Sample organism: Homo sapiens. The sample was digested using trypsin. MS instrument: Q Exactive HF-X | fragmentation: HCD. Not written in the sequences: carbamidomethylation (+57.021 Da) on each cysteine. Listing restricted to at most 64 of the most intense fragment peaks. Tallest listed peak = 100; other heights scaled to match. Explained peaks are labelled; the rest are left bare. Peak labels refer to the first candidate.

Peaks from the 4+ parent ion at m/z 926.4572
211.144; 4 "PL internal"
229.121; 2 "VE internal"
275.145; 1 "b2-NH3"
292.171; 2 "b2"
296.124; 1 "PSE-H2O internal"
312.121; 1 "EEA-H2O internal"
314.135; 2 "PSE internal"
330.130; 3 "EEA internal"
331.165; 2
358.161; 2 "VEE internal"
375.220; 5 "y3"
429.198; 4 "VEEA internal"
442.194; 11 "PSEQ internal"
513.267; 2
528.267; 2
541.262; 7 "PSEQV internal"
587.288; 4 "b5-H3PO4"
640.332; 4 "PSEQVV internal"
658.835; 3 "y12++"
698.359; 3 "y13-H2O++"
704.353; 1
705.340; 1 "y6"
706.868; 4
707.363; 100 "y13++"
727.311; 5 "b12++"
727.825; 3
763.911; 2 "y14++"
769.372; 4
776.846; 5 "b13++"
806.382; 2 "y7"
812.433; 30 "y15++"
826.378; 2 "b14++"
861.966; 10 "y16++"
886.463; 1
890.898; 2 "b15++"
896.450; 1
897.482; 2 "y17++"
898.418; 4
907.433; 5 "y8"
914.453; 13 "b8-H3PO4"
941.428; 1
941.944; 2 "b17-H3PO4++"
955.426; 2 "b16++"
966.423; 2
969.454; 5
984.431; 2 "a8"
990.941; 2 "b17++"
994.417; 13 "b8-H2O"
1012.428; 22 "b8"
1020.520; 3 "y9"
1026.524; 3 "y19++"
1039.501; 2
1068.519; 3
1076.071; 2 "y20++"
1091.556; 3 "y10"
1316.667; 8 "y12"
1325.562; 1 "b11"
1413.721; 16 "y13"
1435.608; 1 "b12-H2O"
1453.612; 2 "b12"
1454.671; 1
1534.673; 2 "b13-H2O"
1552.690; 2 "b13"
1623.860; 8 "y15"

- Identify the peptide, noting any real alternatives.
  * ER(+6)PES(ph)PMVPSEQVVEEAVPLPPQALTTSQDGHR(+6), 0.99

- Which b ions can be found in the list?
  b2, b8, b11, b12, b13, b14, b15, b16 and b17.